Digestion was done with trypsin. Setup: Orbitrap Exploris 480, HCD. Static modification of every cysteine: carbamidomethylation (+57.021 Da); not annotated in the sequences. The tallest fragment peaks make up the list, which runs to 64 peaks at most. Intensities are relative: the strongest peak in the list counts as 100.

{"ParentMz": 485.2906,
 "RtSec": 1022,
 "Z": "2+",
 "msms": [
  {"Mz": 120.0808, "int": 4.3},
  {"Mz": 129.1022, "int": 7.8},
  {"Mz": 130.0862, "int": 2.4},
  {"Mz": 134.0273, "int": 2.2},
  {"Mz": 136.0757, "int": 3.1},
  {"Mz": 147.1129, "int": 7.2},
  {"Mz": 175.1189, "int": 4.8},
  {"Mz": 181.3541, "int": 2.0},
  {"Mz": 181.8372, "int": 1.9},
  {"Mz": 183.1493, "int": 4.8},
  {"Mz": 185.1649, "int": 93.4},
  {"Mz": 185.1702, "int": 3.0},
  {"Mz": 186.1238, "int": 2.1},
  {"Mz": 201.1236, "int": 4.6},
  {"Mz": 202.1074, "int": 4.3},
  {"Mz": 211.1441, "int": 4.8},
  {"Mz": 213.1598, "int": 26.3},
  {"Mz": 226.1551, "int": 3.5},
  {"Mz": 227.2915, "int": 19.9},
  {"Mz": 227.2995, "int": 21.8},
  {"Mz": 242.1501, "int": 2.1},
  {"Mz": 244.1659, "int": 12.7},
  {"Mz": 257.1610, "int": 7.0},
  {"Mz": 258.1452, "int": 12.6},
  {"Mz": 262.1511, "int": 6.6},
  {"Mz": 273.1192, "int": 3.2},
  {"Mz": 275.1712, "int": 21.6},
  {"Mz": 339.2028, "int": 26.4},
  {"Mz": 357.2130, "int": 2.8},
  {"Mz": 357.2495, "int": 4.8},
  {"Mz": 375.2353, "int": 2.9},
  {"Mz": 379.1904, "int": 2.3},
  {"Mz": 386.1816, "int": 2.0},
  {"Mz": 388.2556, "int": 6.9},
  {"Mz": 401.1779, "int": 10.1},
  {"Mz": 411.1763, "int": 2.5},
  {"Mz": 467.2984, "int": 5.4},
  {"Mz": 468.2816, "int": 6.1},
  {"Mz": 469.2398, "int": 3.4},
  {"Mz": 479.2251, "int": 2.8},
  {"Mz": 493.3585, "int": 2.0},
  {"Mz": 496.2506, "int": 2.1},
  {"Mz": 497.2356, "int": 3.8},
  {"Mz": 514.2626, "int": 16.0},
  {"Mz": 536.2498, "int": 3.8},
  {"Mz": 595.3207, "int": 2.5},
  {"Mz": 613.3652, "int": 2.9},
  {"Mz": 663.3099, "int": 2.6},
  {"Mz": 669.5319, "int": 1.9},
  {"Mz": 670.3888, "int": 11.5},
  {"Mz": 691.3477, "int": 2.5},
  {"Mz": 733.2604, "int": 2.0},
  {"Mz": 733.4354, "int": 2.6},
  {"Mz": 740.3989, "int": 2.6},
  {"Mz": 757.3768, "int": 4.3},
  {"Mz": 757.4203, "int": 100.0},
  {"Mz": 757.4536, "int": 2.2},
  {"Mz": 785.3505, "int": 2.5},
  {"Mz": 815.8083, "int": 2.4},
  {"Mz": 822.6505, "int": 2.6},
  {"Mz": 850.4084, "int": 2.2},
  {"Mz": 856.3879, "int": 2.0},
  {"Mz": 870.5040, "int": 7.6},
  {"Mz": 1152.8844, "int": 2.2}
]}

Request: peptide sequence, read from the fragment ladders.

The neutral mass of the precursor (m/z 485.2906, 2+) is 968.567 Da.

y-ion ladder, read starting at the C-terminus, from H2O plus a proton (19.018):
y1 147.1129: +128.0951 = K
y2 244.1659: +97.0530 = P
y3 357.2495: +113.0836 = L/I
y5 613.3652: +256.1157 = maybe Q + Q
y6 670.3888: +57.0236 = G
y7 757.4203: +87.0315 = S
y8 870.5040: +113.0837 = L/I
From the final y ion to the full peptide (MH+): 99.07 = V

b ladder as read from the N-terminus, with a proton (1.007) as the base:
b2 213.1598: +212.1525 = a gap (could be L/I + V, in either order)
b4 357.2130: +144.0532 = a gap (could be G + S, in either order)

Combined: VLSG[gap 256.1157]LPK. These steps give only the mass of each gap. L stands for leucine or isoleucine, which have the same mass.

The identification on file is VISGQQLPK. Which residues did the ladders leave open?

- QQ: calculated 256.117, observed 256.1157
Its calculated mass is 968.565 Da, and the precursor gives 968.567.

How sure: 99%
Peak labels:
ion	m/z
y1-H2O	129.1022
y1-NH3	130.0862
y1	147.1129
internal LP-CO	183.1493
a2	185.1649
internal IS	201.1236
internal LP	211.1441
b2	213.1598
y2-H2O	226.1551
internal QL	242.1501
y2	244.1659
internal ISG	258.1452
internal SGQ	273.1192
b4-H2O	339.2028
b4	357.2130
y3	357.2495
internal SGQQ	401.1779
y4-H2O	467.2984
y4-NH3	468.2816
b6-H2O	595.3207
y5	613.3652
y6	670.3888
y7-NH3	740.3989
y7	757.4203
y8	870.5040